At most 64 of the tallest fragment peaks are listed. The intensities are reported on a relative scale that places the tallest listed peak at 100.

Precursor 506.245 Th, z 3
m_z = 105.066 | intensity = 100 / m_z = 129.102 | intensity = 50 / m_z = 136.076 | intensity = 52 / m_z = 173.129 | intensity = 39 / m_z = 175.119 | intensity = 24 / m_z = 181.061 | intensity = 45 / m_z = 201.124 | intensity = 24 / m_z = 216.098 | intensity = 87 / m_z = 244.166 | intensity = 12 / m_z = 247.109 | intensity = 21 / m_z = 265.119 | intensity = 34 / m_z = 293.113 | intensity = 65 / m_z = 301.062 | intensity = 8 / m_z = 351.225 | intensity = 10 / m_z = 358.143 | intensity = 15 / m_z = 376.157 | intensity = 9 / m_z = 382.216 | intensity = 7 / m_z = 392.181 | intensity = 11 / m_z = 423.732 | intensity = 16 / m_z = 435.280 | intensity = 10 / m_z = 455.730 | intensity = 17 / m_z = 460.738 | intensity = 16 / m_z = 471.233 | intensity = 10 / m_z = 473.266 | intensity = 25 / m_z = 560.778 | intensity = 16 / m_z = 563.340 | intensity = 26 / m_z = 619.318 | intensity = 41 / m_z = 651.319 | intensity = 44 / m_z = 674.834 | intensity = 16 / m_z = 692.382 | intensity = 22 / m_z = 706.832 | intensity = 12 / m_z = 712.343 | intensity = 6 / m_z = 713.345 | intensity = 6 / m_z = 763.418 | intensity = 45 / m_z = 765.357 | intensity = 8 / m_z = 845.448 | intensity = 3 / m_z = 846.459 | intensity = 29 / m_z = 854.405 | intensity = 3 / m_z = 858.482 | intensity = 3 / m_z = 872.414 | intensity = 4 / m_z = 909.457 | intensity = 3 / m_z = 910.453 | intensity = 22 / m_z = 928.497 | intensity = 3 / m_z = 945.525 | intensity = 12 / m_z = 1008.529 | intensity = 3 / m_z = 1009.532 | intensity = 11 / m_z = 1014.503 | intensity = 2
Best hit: SQYEVM[+15.9949]AEQNR[+10.0083]K[+8.0142] (0.99)
Modifications: oxidation on M6, a heavy SILAC label on R11 and a heavy SILAC label on K12; Theoretical neutral mass: 1515.7107 Da; Intensity explained: 48%; Backbone bonds with an ion: 7 of 11; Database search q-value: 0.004; Residues whose order the peaks leave open: S1-Q2, Y3-E4, N10-K12
What each peak is: 136.076 = imm Y; 216.098 = b2; 358.143 = int. EVM[+15.9949]-H2O; 376.157 = int. EVM[+15.9949]; 382.216 = y6 2+; 392.181 = int. YEV; 423.732 = y7-CH4SO 2+; 435.280 = y3; 455.730 = y7 2+; 560.778 = y9-H2O 2+; 563.340 = y4; 619.318 = y10-CH4SO 2+; 651.319 = y10 2+; 692.382 = y5; 706.832 = y11-NH3 2+; 763.418 = y6; 846.459 = y7-CH4SO; 910.453 = y7; 945.525 = y8-CH4SO; 1009.532 = y8

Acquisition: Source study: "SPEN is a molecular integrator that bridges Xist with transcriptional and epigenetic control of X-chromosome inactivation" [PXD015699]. Derived from Mus musculus. Recorded for this sample: material: nuclear extract; extract: GFP-trap immunoprecipitate. Digestion of the proteins employed trypsin. Tandem mass spectra were obtained on Q Exactive HF-X by means of HCD fragmentation.